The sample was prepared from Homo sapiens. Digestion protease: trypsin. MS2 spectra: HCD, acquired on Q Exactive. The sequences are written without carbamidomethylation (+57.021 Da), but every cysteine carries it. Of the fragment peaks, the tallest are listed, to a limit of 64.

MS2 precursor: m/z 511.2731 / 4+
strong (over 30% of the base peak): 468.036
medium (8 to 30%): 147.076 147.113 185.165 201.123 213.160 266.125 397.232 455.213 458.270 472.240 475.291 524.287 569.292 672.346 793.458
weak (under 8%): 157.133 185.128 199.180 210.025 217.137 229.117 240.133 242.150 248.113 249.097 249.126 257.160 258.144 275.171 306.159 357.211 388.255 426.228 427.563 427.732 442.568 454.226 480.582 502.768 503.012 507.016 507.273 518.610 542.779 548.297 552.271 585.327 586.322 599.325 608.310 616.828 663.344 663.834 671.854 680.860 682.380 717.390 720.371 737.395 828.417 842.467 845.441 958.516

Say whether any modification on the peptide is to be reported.
Nope.

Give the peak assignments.
147.11 is y1 +K, 275.17 is y2 +Q, 388.26 is y3 +I, 475.29 is y4 +S, 717.39 is y6 +NQ, 845.44 is y7 +Q, 958.52 is y8 +L, 548.30 is y9 2+ +H, 616.83 is y10 2+ +H, 680.86 is y11 2+ +Q, 737.40 is y12 2+ +L, 524.29 is y13 3+ +P, 357.21 is b3 +KID, 472.24 is b4 +D, 569.29 is b5 +P, 682.38 is b6 +L, 542.78 is b9 2+ +QHH, 599.33 is b10 2+ +L, 663.34 is b11 2+ +Q, 442.57 is b11 3+, 720.37 is b12 2+ +N, 480.58 is b12 3+, 552.27 is b14 3+ +QS, 257.16 is y2-H2O, 258.14 is y2-NH3, 458.27 is y4-NH3, 585.33 is y5-H2O, 586.32 is y5-NH3, 828.42 is y7-NH3, 608.31 is y10-NH3 2+, 671.85 is y11-H2O 2+, 672.35 is y11-NH3 2+, 454.23 is b4-H2O, 455.21 is b4-NH3, 507.02 is prec-NH3 4+, 201.12 is int(SI), 229.12 is int(ID), 242.15 is int(LQ), 266.13 is int(QH)

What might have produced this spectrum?
KIDDPLQHHLQNQSIQK
Est. probability: 99%